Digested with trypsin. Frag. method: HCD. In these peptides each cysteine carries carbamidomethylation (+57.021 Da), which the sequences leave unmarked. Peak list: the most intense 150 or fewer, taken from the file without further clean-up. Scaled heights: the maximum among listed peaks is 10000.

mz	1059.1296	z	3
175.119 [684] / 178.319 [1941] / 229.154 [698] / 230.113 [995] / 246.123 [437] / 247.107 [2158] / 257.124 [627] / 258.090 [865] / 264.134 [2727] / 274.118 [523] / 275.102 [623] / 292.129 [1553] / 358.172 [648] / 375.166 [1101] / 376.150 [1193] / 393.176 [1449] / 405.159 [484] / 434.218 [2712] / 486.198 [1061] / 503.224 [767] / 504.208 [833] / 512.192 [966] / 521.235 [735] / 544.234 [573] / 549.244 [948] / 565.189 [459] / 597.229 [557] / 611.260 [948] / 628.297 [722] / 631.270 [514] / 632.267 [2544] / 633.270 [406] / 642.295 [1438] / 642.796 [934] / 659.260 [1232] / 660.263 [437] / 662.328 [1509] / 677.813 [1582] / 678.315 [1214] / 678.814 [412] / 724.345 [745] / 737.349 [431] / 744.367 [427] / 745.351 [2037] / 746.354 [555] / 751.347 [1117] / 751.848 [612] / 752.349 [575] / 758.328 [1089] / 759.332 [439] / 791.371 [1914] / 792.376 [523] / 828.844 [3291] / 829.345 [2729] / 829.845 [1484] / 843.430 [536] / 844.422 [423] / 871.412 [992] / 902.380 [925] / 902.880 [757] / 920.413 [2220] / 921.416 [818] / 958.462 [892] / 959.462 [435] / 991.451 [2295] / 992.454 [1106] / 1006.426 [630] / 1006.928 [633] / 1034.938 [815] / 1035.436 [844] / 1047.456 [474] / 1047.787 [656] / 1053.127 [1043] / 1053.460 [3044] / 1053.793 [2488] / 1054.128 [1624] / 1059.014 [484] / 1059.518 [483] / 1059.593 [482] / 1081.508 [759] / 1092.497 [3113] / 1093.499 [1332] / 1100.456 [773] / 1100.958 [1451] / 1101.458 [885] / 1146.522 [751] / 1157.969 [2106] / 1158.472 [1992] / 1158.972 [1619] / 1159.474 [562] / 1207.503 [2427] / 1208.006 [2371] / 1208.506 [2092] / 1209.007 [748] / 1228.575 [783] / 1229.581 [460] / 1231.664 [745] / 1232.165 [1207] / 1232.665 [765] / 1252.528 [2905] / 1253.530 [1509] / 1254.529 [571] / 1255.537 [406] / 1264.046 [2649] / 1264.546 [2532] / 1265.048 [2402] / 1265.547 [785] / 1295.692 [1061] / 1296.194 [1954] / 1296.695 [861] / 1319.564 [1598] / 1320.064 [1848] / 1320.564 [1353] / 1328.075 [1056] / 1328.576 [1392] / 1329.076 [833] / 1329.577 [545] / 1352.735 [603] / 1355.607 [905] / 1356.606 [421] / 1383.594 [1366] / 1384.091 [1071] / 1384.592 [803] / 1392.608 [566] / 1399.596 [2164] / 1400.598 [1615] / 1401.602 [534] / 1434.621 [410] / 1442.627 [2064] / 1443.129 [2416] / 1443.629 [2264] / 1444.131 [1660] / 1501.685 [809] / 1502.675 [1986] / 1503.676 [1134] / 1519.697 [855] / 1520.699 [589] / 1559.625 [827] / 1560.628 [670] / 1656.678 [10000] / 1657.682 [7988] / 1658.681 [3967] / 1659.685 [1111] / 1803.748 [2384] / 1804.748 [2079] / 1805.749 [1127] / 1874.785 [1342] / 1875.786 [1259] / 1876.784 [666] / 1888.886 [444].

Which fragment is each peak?
175.12 [y1 +R] | 434.22 [y3 +QM] | 549.24 [y4 +D] | 662.33 [y5 +L] | 791.37 [y6 +E] | 920.41 [y7 +E] | 991.45 [y8 +A] | 1092.50 [y9 +T] | 1252.53 [y10 +C] | 1399.60 [y11 +F] | 1559.63 [y12 +C] | 1656.68 [y13 +P] | 828.84 [y13^2] | 1803.75 [y14 +F] | 902.38 [y14^2] | 1874.79 [y15 +A] | 1006.43 [y16^2 +H] | 1034.94 [y17^2 +G] | 1100.46 [y18^2 +M] | 1157.97 [y19^2 +D] | 1207.50 [y20^2 +V] | 1264.05 [y21^2 +L] | 1328.08 [y22^2 +Q] | 1442.63 [y24^2 +TQ] | 292.13 [b2 +QY] | 393.18 [b3 +T] | 521.24 [b4 +Q] | 1519.70 [b13] | 1319.56 [y22-NH3^2] | 1383.59 [y23-NH3^2] | 274.12 [b2-H2O] | 275.10 [b2-NH3] | 375.17 [b3-H2O] | 376.15 [b3-NH3] | 503.22 [b4-H2O] | 504.21 [b4-NH3] | 632.27 [b5-NH3] | 744.37 [b6-H2O] | 745.35 [b6-NH3] | 843.43 [b7-H2O] | 844.42 [b7-NH3] | 958.46 [b8-H2O] | 1146.52 [b10-H2O] | 642.30 [b11-H2O^2] | 1355.61 [b12-NH3] | 677.81 [b12-H2O^2] | 1501.69 [b13-H2O] | 1502.68 [b13-NH3] | 751.35 [b13-H2O^2] | 264.13 [a2] | 1053.13 [precursor-H2O^3] | 1053.46 [precursor-NH3^3] | 230.11 [int. TQ] | 257.12 [int. QQ] | 258.09 [int. PC] | 358.17 [int. TQQ] | 405.16 [int. FPC] | 565.19 [int. PCFC] | 633.27 [b5-NH3 M+1] | 642.80 [b11-H2O^2 M+1] | 678.32 [b12-H2O^2 M+1] | 678.81 [b12-H2O^2 M+2] | 746.35 [b6-NH3 M+1] | 751.85 [b13-H2O^2 M+1] | 752.35 [b13-H2O^2 M+2] | 792.38 [y6 M+1] | 829.35 [y13^2 M+1] | 829.85 [y13^2 M+2] | 902.88 [y14^2 M+1] | 921.42 [y7 M+1] | 959.46 [b8-H2O M+1] | 992.45 [y8 M+1] | 1006.93 [y16^2 M+1] | 1035.44 [y17^2 M+1] | 1053.79 [precursor-NH3^3 M+1] | 1054.13 [precursor-NH3^3 M+2] | 1093.50 [y9 M+1] | 1100.96 [y18^2 M+1] | 1101.46 [y18^2 M+2] | 1158.47 [y19^2 M+1] | 1158.97 [y19^2 M+2] | 1159.47 [y19^2 M+3] | 1208.01 [y20^2 M+1] | 1208.51 [y20^2 M+2] | 1209.01 [y20^2 M+3] | 1253.53 [y10 M+1] | 1254.53 [y10 M+2] | 1255.54 [y10 M+3] | 1264.55 [y21^2 M+1] | 1265.05 [y21^2 M+2] | 1265.55 [y21^2 M+3] | 1320.06 [y22-NH3^2 M+1] | 1320.56 [y22-NH3^2 M+2] | 1328.58 [y22^2 M+1] | 1329.08 [y22^2 M+2] | 1329.58 [y22^2 M+3] | 1356.61 [b12-NH3 M+1] | 1384.09 [y23-NH3^2 M+1] | 1384.59 [y23-NH3^2 M+2] | 1400.60 [y11 M+1] | 1401.60 [y11 M+2] | 1443.13 [y24^2 M+1] | 1443.63 [y24^2 M+2] | 1444.13 [y24^2 M+3] | 1503.68 [b13-NH3 M+1] | 1520.70 [b13 M+1] | 1560.63 [y12 M+1] | 1657.68 [y13 M+1] | 1658.68 [y13 M+2] | 1659.69 [y13 M+3] | 1804.75 [y14 M+1] | 1805.75 [y14 M+2] | 1875.79 [y15 M+1] | 1876.78 [y15 M+2]

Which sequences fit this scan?
  QYTQQLVDMGHAFPCFCTAEELDQMR: 99%